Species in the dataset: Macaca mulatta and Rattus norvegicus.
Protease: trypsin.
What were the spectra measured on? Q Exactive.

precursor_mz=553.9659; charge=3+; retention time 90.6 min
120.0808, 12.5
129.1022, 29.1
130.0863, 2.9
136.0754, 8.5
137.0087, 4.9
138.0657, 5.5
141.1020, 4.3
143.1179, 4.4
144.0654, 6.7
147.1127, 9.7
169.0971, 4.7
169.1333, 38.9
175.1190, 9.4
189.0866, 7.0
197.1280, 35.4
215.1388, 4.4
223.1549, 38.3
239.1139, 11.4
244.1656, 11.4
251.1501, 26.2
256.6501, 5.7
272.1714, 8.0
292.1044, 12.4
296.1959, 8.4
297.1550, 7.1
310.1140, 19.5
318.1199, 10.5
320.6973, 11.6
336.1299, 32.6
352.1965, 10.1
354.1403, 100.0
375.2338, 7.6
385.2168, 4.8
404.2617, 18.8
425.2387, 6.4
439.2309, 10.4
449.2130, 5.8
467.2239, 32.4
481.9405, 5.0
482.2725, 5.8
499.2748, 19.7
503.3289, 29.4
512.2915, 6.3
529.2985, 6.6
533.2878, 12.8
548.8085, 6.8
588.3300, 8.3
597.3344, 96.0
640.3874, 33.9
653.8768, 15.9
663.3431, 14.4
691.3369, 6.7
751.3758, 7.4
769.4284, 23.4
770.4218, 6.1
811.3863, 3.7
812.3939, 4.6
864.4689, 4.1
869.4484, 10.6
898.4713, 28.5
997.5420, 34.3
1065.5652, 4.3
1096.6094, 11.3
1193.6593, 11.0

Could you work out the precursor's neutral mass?
1658.876 Da. Working: subtract the proton mass 1.00728 from the m/z, then multiply by 3.

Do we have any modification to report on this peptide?
No, nothing to report.

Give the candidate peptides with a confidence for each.
DTHIPVVEEHVTGKV
ID confidence: high

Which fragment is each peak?
a2 = 189.0866 | int TH = 239.1139 | int HI = 251.1501 | y6^2 = 320.6973 | b3-H2O = 336.1299 | b3 = 354.1403 | y7^2 = 385.2168 | a4 = 439.2309 | b4-H2O = 449.2130 | b4 = 467.2239 | y13^3 = 481.9405 | y13^3 iso1 = 482.2725 | y9^2 = 499.2748 | y5 = 503.3289 | y10^2 = 548.8085 | y11-H2O^2 = 588.3300 | y11^2 = 597.3344 | y6 = 640.3874 | y12^2 = 653.8768 | b6 = 663.3431 | y7 = 769.4284 | y8 = 898.4713 | y9 = 997.5420 | y10 = 1096.6094 | y11 = 1193.6593